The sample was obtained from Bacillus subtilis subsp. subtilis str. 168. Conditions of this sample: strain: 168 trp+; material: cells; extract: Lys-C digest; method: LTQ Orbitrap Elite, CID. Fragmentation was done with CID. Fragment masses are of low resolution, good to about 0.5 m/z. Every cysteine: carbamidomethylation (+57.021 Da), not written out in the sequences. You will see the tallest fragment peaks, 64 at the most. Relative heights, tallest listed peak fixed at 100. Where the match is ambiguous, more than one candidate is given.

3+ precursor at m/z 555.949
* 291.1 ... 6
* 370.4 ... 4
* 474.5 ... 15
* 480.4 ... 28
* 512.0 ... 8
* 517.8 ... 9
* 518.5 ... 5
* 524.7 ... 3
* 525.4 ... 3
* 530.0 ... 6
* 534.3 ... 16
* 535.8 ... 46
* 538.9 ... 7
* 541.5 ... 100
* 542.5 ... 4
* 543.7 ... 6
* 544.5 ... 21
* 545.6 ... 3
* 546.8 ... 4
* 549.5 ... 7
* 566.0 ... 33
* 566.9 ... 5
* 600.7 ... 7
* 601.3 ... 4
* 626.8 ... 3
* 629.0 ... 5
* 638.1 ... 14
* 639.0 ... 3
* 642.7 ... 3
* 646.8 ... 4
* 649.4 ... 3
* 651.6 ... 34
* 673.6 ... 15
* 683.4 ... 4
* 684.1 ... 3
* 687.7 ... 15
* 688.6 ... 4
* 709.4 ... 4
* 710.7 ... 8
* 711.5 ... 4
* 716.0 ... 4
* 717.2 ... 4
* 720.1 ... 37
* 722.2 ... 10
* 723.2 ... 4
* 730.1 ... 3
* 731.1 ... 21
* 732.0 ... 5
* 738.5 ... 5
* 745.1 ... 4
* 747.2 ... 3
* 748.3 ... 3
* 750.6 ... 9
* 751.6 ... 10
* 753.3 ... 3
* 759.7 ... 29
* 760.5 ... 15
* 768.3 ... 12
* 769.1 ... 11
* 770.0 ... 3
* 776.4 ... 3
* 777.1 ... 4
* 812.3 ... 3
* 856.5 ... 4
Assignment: (+43.01)-ALHTYRQYIQSDK, 0.80; alternatively something else, 0.20
Measured neutral mass: 1664.825 Da
Ion assignments:
- y11+++, 480.4
- y10++, 651.6
- y11++, 720.1
- b12-H2O++, 751.6
- y6, 753.3